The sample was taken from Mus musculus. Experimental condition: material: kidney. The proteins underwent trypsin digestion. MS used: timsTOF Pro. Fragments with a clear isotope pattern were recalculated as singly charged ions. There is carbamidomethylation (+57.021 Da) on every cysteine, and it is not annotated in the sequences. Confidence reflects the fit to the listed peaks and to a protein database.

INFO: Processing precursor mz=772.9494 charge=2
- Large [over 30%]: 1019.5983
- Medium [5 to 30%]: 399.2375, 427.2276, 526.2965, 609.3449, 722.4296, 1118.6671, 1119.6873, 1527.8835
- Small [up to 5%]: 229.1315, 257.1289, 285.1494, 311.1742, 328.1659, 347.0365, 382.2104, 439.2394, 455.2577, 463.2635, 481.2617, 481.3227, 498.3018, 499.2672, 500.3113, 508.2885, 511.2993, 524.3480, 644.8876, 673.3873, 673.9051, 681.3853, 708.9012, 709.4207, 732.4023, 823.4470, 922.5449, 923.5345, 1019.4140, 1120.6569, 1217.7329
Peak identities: 609.3449 = y5, 722.4296 = y6, 922.5449 = y7, 1019.5983 = y8, 1118.6671 = y9, 1217.7329 = y10, 644.8876 = y11^2+, 427.2276 = b6, 526.2965 = b7, 508.2885 = b7-H2O, 399.2375 = a6, 498.3018 = a7
Peptide: AGAGAVVPK[Lactyl]LSHLPR [high]
Modifications: lactylation on K9
Molecular formula: C69H117N21O19
Theoretical neutral mass: 1543.8835 Da
Error: +0.5 ppm
Matched intensity: 78%
Backbone bonds with an ion: 7 of 14
Protein: NADH dehydrogenase [ubiquinone] iron-sulfur protein 7, mitochondrial (Ndufs7, Q9DC70)
Organism: Mus musculus
Order not fixed by the main ion series: A1-G4, S11-R15